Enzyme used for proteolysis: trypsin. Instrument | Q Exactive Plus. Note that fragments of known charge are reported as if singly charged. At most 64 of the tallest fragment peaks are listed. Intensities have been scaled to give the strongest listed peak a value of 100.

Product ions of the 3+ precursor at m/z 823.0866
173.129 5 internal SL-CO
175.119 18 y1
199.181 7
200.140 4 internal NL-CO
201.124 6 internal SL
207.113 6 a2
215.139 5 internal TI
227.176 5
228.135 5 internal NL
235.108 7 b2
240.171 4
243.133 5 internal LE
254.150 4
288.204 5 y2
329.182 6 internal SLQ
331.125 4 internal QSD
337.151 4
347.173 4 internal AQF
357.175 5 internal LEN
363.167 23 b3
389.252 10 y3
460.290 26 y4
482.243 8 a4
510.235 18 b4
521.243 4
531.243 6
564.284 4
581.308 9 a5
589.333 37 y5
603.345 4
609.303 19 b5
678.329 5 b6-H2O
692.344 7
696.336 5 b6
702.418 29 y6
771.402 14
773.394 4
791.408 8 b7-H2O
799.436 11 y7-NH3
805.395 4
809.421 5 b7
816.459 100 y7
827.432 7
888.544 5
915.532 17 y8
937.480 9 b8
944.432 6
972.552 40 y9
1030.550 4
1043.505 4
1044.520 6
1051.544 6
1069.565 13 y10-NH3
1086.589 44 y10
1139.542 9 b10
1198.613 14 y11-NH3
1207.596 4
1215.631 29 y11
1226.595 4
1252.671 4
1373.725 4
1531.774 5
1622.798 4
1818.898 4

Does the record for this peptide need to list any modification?
No, none.

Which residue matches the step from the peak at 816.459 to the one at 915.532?
The step is 99.073; valine (V) has residue mass 99.068 and matches it.

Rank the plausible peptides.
{"YAQFVSLQSDLENGVNLEATIR": "firm"}

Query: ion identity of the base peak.
Ion: y7. m/z: 816.459. Corresponds to the last 7 residues (NLEATIR), charge 1+.

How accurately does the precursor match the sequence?
-0.4 ppm, based on a calculated m/z of 823.0870.

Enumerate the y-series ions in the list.
y1, y2, y3, y4, y5, y6, y7, y8, y9, y10 and y11.